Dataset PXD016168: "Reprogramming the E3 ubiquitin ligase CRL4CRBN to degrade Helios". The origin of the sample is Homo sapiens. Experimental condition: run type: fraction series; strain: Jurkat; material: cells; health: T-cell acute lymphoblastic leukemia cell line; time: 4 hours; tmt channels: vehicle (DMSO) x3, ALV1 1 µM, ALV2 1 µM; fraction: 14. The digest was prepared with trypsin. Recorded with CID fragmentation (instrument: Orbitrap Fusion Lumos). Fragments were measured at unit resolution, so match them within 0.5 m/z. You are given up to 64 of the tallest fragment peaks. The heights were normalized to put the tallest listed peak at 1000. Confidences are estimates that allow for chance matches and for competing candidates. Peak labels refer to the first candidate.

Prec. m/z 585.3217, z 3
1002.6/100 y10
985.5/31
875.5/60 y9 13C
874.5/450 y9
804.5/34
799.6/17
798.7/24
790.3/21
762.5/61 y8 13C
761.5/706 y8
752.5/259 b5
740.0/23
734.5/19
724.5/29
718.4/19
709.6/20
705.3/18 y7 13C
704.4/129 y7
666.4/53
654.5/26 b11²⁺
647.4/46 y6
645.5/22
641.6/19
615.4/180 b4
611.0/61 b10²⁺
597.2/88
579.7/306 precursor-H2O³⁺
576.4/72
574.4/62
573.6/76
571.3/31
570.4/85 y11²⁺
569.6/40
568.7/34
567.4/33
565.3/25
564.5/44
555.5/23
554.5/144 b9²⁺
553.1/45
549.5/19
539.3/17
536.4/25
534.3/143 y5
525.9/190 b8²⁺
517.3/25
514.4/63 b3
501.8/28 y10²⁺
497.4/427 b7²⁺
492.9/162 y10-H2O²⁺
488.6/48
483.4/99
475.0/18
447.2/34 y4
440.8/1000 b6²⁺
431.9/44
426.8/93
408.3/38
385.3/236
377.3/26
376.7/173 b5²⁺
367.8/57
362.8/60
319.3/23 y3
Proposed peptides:
1) [TMT6plex]-NGLTHQLGGLSQGSR, probability 0.99
Formula: C70[13C]4H125N24[15N]O24
Precursor error: -0.1 ppm
Bonds covered: 10 of 14
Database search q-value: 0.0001
Protein match: NF-kappa-B-activating protein (NKAP, Q8N5F7)
Measured neutral mass: 1752.943 Da